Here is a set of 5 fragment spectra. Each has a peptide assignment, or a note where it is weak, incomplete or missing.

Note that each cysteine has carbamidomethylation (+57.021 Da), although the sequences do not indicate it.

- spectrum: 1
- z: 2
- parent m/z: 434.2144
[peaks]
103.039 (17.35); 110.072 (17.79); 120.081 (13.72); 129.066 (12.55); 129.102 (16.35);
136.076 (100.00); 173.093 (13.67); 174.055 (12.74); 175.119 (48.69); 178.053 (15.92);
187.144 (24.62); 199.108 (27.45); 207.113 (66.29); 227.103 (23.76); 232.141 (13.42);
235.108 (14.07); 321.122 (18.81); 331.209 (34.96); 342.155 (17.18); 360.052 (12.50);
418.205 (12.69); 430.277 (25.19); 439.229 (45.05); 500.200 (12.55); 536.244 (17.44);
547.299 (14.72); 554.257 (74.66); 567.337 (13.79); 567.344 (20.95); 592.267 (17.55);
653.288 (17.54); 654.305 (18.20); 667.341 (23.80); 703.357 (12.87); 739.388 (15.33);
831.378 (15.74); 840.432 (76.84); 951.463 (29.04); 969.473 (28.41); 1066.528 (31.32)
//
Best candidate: EALDTYR - 80%; alternatively another sequence or form - 20%
Observed mass: 866.414 Da
Labelled peaks: imm Y = 136.08, y4 = 554.26, y1 = 175.12, y3 = 439.23, y5 = 667.34, y4-H2O = 536.24, a2 = 173.09

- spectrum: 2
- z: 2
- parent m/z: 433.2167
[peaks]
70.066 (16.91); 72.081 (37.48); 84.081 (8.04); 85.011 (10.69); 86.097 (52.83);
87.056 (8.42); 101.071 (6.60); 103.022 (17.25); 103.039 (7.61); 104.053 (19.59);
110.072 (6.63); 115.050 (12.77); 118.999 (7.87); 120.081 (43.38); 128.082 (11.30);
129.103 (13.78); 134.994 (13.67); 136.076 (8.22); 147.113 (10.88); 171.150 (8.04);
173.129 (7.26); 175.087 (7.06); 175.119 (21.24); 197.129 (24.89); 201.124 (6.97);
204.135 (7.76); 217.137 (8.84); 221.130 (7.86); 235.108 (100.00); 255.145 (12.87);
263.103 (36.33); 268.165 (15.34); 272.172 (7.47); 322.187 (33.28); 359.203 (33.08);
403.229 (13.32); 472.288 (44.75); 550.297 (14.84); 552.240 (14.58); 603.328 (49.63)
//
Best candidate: DFMISPR - 90%
Modified residues: none; Chemical formula: C38H60N10O11S; Calculated mass: 864.4164 Da; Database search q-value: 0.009; Observed mass: 864.419 Da; Order not fixed by the main ion series: D1-F2
Labelled peaks: a2 = 235.11, imm L/I = 86.10, y5 = 603.33, y4 = 472.29, imm F = 120.08, b2 = 263.10, y3 = 359.20, y1 = 175.12, imm M = 104.05, imm P = 70.07, y2-NH3 = 255.15, y2 = 272.17, int. IS-CO = 173.13, int. IS = 201.12

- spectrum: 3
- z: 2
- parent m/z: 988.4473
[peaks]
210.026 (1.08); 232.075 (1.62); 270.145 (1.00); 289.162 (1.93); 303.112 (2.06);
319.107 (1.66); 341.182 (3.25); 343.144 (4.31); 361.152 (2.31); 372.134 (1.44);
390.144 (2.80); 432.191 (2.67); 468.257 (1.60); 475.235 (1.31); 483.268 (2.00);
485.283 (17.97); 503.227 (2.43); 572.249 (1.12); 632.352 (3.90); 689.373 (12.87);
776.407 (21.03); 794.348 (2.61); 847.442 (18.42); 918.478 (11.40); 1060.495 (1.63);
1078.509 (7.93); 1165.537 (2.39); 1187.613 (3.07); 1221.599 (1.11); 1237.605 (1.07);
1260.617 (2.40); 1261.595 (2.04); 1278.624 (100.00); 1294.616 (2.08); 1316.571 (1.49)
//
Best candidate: unknown
Observed mass: 1974.880 Da

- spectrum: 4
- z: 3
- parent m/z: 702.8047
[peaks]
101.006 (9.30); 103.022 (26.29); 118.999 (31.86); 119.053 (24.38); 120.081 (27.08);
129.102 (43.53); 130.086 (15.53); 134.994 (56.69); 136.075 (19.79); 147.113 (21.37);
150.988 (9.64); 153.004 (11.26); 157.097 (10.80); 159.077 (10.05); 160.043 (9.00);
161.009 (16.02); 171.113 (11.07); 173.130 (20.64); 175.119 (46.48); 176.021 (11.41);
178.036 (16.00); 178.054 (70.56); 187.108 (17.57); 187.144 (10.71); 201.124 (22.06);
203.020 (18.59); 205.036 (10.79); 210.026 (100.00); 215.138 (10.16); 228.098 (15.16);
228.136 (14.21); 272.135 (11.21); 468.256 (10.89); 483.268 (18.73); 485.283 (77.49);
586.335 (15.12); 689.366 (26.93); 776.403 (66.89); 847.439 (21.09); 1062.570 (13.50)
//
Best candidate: no peptide assigned
Observed mass: 2105.392 Da

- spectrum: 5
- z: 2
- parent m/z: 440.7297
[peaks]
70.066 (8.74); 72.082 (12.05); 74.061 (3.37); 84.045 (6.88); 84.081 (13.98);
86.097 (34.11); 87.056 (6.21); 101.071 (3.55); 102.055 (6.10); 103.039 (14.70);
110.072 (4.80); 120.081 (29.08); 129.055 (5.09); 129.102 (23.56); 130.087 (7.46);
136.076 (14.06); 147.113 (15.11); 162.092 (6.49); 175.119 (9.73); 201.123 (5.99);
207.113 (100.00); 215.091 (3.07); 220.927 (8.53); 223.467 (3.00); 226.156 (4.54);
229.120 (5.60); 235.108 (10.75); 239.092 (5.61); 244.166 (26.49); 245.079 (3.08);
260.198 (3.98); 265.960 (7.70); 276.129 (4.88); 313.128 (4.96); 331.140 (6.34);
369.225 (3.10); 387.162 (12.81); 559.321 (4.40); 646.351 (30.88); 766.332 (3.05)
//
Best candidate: SFSGNQIK - 65%; alternatively another sequence or form - 35%
Observed mass: 879.445 Da
Labelled peaks: a2 = 207.11, imm L/I = 86.10, y6 = 646.35, imm F = 120.08, y1-H2O = 129.10, y1 = 147.11, imm K-NH3 = 84.08, int. SGNQ = 387.16, b2 = 235.11, y1-NH3 = 130.09, imm Q-NH3 = 84.05, imm N = 87.06, y5 = 559.32, y2 = 260.20, imm Q = 101.07

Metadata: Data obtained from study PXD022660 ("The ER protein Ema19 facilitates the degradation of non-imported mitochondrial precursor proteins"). Species listed for the study: Chlamydomonas reinhardtii and Saccharomyces cerevisiae. The study asks how the ER membrane protein Ema19 affects the fate of mitochondrial precursor proteins that fail to be imported in yeast. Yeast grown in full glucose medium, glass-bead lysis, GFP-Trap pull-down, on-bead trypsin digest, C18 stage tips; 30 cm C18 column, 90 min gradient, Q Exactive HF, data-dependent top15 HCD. Peptides were produced with trypsin as the protease. The mass spectrometer was Q Exactive HF. Peaks come from MaxQuant's processed lists, in which most multiply charged fragments are given as 1+.